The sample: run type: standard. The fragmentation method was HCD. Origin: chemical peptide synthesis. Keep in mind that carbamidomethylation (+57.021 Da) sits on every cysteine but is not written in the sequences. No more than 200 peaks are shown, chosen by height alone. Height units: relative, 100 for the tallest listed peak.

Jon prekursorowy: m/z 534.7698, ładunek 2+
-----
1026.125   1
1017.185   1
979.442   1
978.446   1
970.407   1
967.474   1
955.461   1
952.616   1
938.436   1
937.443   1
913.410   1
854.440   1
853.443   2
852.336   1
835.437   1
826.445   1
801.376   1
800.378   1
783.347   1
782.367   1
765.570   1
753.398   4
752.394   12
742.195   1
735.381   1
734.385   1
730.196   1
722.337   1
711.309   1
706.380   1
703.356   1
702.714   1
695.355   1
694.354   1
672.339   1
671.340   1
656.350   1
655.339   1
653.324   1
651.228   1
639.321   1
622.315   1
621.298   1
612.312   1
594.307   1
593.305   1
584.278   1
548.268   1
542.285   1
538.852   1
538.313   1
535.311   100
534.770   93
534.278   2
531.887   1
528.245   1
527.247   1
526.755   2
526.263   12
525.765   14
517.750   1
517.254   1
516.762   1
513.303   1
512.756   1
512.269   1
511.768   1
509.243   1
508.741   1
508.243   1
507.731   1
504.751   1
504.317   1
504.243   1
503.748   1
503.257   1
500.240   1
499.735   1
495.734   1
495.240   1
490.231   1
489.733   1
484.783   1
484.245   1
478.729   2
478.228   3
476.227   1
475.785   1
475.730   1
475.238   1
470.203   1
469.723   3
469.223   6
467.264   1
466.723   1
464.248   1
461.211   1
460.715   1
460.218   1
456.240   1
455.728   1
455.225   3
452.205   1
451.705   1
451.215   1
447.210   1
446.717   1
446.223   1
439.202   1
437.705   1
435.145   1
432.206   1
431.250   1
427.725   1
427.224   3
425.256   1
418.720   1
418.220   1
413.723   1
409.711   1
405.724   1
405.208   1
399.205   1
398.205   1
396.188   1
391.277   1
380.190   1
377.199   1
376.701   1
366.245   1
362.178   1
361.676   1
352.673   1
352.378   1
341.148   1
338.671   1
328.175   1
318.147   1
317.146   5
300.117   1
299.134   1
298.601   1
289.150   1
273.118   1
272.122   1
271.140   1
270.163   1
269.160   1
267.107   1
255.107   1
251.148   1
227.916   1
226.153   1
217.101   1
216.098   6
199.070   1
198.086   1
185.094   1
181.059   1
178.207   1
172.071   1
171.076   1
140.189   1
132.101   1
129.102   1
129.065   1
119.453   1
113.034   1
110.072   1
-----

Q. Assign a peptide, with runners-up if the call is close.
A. TNTPKEEHL (0.99)

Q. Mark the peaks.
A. 132.101 [y1], 269.160 [y2], 398.205 [y3], 527.247 [y4], 655.339 [y5], 328.175 [y5++], 752.394 [y6], 376.701 [y6++], 853.443 [y7], 427.224 [y7++], 484.245 [y8++], 216.098 [b2], 317.146 [b3], 671.340 [b6], 800.378 [b7], 937.443 [b8], 469.223 [b8++], 251.148 [y2-H2O], 380.190 [y3-H2O], 734.385 [y6-H2O], 835.437 [y7-H2O], 418.220 [y7-H2O++], 475.238 [y8-H2O++], 475.730 [y8-NH3++], 198.086 [b2-H2O], 199.070 [b2-NH3], 299.134 [b3-H2O], 300.117 [b3-NH3], 396.188 [b4-H2O], 653.324 [b6-H2O], 782.367 [b7-H2O], 783.347 [b7-NH3], 460.218 [b8-H2O++], 289.150 [a3], 525.765 [p-H2O++], 534.770 [p++], 226.153 [PK internal], 267.107 [EH internal], 621.298 [PKEEH internal], 110.072 [H immonium], 217.101 [b2 M+1], 270.163 [y2 M+1], 318.147 [b3 M+1], 377.199 [y6++ M+1], 399.205 [y3 M+1], 418.720 [y7-H2O++ M+1], 427.725 [y7++ M+1], 469.723 [b8++ M+1], 526.263 [p-H2O++ M+1], 528.245 [y4 M+1], 672.339 [b6 M+1], 735.381 [y6-H2O M+1], 753.398 [y6 M+1], 801.376 [b7 M+1], 854.440 [y7 M+1]

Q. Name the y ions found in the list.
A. y1, y2, y3, y4, y5, y6, y7 and y8.